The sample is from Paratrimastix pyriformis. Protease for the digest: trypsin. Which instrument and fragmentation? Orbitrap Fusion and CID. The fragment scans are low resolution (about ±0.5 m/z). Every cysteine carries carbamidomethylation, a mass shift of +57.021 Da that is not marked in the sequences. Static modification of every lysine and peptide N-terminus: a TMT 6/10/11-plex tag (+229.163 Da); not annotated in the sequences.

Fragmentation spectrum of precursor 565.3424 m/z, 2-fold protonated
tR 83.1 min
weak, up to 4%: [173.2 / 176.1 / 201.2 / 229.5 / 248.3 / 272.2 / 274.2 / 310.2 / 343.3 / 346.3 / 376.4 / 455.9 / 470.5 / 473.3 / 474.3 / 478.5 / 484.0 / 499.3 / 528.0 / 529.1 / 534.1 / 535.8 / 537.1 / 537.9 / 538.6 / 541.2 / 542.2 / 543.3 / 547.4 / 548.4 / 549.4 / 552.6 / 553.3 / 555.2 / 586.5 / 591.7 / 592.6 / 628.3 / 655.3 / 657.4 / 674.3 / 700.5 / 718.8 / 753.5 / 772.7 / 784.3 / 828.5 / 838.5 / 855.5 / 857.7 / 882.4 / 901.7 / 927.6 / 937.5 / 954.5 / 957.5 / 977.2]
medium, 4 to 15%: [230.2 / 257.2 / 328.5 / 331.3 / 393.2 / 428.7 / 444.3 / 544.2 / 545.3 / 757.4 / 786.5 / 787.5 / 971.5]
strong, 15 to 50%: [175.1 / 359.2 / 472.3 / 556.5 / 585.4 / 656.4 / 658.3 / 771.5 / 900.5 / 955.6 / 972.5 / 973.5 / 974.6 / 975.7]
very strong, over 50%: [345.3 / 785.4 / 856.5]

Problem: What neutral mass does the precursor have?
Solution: That works out to 1128.670 Da: (m/z − 1.00728) × 2.

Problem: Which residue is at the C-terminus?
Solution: R, arginine.

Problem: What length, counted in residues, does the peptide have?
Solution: Residue count: 8.

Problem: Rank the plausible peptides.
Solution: EILAEAVR - confident

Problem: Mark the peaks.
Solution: y1 (175.1) | y3 (345.3) | y4 (474.3) | y5 (545.3) | y6 (658.3) | y7 (771.5) | b1 (359.2) | b2 (472.3) | b3 (585.4) | b4 (656.4) | b5 (785.4) | b6 (856.5) | b7 (955.6) | y2-NH3 (257.2) | a1 (331.3) | a2 (444.3) | a7 (927.6) | precursor-H2O^2+ (556.5) | b2 iso1 (473.3) | b3 iso1 (586.5) | b4 iso1 (657.4) | b5 iso1 (786.5) | b6 iso1 (857.7)

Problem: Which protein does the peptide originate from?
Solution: YgeY family selenium metabolism-linked hydrolase (PAPYR_7431, A0ABQ8UGZ3), residues 20 to 27.

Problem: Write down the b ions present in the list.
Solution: b1, b2, b3, b4, b5, b6 and b7.

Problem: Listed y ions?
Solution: y1, y3, y4, y5, y6 and y7.